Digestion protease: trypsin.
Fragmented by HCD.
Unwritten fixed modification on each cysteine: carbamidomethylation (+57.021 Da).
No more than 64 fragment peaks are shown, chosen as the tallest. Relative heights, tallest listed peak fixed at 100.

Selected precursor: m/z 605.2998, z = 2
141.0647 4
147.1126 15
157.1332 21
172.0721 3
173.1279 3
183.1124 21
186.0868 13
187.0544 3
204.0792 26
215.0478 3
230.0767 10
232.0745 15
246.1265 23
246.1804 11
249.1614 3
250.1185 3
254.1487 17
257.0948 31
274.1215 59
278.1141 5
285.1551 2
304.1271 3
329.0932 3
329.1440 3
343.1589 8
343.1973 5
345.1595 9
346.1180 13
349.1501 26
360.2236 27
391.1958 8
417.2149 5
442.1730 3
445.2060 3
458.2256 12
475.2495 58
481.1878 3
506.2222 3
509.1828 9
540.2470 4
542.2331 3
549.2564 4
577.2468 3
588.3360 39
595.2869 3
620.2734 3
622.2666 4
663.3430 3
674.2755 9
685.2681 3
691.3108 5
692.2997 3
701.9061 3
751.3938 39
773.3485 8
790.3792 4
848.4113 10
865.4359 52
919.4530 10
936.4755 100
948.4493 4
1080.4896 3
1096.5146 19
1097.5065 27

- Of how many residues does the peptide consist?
  10 amino acid residues.

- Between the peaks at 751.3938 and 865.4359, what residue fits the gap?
  The gap is 114.0421, which matches asparagine (N), residue mass 114.0429.

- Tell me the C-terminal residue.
  It is lysine (K).

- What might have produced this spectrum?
  LCANYIDNVK
Posterior probability: 99%

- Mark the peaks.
  y(1) 147.1126, int AN 186.0868, int CA-CO 204.0792, int DN 230.0767, int CA 232.0745, a(2) 246.1265, y(2) 246.1804, int NY-CO 250.1185, b(2) 274.1215, int NY 278.1141, int DNV 329.1440, int IDN 343.1589, y(3)-NH3 343.1973, b(3) 345.1595, int CAN 346.1180, int ANY 349.1501, y(3) 360.2236, int NYI 391.1958, b(4)-NH3 442.1730, y(4)-NH3 458.2256, y(4) 475.2495, int NYID 506.2222, int CANY 509.1828, y(9)-NH3^2 540.2470, y(5) 588.3360, b(5) 622.2666, y(6) 751.3938, y(7)-NH3 848.4113, y(7) 865.4359, y(8)-NH3 919.4530, y(8) 936.4755, y(9) 1096.5146

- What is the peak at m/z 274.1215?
  You are looking at b(2) at m/z 274.1215, which corresponds to the first 2 residues (LC), charge 1+.